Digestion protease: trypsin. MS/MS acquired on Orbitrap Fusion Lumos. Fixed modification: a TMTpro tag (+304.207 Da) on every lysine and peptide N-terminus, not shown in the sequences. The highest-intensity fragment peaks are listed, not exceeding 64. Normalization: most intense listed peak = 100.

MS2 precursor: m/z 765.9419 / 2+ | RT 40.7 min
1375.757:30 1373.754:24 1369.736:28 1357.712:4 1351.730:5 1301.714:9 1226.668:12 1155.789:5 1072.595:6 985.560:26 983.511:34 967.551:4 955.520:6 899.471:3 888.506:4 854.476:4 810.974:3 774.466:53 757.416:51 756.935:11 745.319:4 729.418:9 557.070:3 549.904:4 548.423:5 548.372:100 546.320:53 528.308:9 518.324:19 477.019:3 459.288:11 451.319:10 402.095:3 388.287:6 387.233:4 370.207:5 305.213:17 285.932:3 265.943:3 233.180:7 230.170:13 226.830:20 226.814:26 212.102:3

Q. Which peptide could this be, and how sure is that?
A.
* PGSPNPEPK [confident]

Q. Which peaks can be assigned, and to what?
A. 451.32 is y1, 548.37 is y2, 774.47 is y4, 888.51 is y5, 985.56 is y6, 1072.60 is y7, 459.29 is b2, 546.32 is b3, 757.42 is b5, 983.51 is b7, 967.55 is y6-H2O, 528.31 is b3-H2O, 518.32 is a3, 729.42 is a5, 955.52 is a7, 756.94 is parent-H2O++, 212.10 is int. PN, 305.21 is cleaved tag

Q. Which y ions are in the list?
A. y1, y2, y4, y5, y6 and y7.

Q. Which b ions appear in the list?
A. b2, b3, b5 and b7.